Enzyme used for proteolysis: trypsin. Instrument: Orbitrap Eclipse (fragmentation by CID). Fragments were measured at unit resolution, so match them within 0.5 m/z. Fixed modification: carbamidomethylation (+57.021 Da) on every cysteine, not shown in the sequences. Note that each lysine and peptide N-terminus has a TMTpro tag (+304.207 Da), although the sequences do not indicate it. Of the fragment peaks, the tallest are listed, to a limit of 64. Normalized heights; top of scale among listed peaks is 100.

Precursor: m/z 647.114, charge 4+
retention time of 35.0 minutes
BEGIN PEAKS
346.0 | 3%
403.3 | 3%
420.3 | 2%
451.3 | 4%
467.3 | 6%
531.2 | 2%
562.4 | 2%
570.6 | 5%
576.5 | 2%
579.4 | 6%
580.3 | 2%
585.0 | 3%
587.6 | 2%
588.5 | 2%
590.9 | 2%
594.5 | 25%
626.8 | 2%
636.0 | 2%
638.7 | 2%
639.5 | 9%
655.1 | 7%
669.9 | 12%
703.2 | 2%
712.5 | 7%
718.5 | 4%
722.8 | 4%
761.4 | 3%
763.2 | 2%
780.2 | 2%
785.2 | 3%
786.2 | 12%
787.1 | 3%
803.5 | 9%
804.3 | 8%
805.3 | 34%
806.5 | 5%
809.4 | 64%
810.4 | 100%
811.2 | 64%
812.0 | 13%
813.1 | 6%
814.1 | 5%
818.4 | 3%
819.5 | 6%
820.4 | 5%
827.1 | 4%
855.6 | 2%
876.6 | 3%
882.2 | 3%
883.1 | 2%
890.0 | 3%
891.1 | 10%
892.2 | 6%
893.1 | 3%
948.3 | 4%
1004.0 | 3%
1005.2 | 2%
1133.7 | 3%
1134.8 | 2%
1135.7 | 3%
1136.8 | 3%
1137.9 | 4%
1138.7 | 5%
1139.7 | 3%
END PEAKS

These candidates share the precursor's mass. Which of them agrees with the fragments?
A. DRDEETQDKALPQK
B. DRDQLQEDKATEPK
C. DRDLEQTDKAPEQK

DRDLEQTDKAPEQK, listed as C. The matched b and y ions number 14 for A, 13 for B and 26 for C.

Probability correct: 99%
What each peak is:
  420.3 b1
  451.3 y1
  579.4 y2
  580.3 y2 13C
  594.5 b10³⁺
  639.5 b8²⁺
  669.9 b12³⁺
  786.2 b4-H2O
  787.1 b4-H2O 13C
  805.3 y4
  806.5 y4 13C
  827.1 y9²⁺
  855.6 b9²⁺
  891.1 b10²⁺
  1004.0 b12²⁺